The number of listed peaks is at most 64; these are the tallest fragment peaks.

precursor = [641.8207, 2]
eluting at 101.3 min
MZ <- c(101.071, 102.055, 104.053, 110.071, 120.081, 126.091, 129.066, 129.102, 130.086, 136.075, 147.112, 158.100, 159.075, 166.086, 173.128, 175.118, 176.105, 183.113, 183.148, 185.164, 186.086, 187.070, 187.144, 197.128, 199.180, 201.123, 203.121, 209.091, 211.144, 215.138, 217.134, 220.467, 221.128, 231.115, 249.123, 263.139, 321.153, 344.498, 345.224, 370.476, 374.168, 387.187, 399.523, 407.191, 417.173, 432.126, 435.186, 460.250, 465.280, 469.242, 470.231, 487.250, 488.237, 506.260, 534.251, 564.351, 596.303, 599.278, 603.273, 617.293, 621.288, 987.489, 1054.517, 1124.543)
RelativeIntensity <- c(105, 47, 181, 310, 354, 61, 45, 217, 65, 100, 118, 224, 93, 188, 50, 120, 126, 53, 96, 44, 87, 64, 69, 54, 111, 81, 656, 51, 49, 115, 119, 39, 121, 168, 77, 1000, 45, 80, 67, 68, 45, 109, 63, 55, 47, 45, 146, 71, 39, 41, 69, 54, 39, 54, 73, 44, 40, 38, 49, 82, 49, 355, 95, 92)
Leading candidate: FTGEVSLTGQPF - 0.99
Modifications: none
Chemical formula: C59H87N13O19
Precursor mass error: +2.1 ppm
Share of listed intensity explained: 36%
Cleavages seen: 6 of 11
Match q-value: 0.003
From protein: Elongation factor Ts (tsf, P0A6P3)
Cleavage: one end was not made by the enzyme
Order taken from the database: F1-T2, G3-E4, L7-Q10
Marked peaks: imm Q (101.071); imm E (102.055); imm F (120.081); y1 (166.086); a2 (221.128); b2-18 (231.115); b2 (249.123); y2 (263.139); y3-17 (374.168); int(TGEV) (387.187); a4 (407.191); b4-18 (417.173); b4 (435.186); a5 (506.260); b5 (534.251); b6-18 (603.273); b6 (621.288)

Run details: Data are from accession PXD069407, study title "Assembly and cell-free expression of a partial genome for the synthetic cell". Experimental condition: material: cell-free expression reaction (PURE system); time: 16 h at 37 °C; extract: tryptic digest. Peptides were generated by digestion with trypsin. Recorded on Q Exactive.